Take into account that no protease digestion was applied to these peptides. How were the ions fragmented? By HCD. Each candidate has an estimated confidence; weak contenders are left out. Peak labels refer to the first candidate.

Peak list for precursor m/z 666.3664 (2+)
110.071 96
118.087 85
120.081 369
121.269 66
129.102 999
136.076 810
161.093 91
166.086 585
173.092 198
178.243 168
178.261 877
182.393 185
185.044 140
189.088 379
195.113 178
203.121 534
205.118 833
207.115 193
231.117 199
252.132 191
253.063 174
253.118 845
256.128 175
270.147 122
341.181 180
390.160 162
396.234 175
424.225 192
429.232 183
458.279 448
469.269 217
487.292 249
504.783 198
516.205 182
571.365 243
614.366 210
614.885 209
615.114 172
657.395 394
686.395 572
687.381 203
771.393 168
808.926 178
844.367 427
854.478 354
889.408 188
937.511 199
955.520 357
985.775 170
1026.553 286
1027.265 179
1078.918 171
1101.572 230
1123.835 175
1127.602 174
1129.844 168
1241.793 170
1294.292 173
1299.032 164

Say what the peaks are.
y1 at 118.09, y2 at 205.12, b2 at 231.12, b4 at 458.28, b5 at 571.37, b6 at 686.40, b8 at 854.48, b9 at 955.52, b10 at 1026.55, b11 at 1127.60, b9-H2O at 937.51, b9-H2O++ at 469.27, b10-H2O++ at 504.78, a2 at 203.12, internal PAT-H2O at 252.13, internal PAT at 270.15, internal PATA at 341.18

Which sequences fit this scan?
VMKVIDPATATSV
Est. probability: 99%